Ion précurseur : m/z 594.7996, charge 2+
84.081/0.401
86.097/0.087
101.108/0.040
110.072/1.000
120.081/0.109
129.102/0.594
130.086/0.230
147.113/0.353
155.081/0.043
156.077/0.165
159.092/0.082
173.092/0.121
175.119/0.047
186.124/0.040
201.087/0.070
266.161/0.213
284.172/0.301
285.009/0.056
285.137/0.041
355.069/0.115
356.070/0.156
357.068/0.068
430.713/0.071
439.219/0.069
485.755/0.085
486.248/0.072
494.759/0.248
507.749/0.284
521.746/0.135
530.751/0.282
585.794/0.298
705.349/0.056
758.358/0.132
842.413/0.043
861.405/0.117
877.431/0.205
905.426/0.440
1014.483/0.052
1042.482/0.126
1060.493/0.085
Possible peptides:
  AEWRNTFHK 0.98
Modified residues: none; Formula: C54H77N17O14; Theoretical neutral mass: 1187.5836 Da; Precursor mass error: +0.9 ppm; Intensity explained: 75%; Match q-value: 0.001; Taxon: Mus musculus; Termini: one end was not made by the enzyme; Residues the ladder does not order: A1-E2, W3-T6
Explained peaks:
| m/z | ion |
|---|---|
| 84.081 | imm. K-NH3 |
| 101.108 | imm. K |
| 110.072 | imm. H |
| 120.081 | imm. F |
| 129.102 | y1-H2O |
| 130.086 | y1-NH3 |
| 147.113 | y1 |
| 159.092 | imm. W |
| 173.092 | a2 |
| 201.087 | b2 |
| 266.161 | y2-H2O |
| 284.172 | y2 |
| 285.137 | int(FH) |
| 485.755 | y7-H2O++ |
| 486.248 | y7-NH3++ |
| 494.759 | y7++ |
| 521.746 | b8++ |
| 585.794 | parent-H2O++ |
| 758.358 | b6 |
| 877.431 | a7 |
| 905.426 | b7 |
| 1014.483 | a8 |
| 1042.482 | b8 |

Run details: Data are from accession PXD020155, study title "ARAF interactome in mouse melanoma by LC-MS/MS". The material is from Mus musculus. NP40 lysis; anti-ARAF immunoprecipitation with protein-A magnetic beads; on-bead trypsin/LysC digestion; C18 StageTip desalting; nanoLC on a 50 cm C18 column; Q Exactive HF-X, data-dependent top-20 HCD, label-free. Conditions of this sample: strain: NRAS-mutated mouse melanoma cells; material: cultured melanoma cells; medium: HAM F-12 with 10% fetal bovine serum; extract: anti-ARAF immunoprecipitation, on-bead tryptic digest. Protein cleavage by trypsin. Mass spectrometer: Q Exactive HF-X. Fragmentation method: HCD.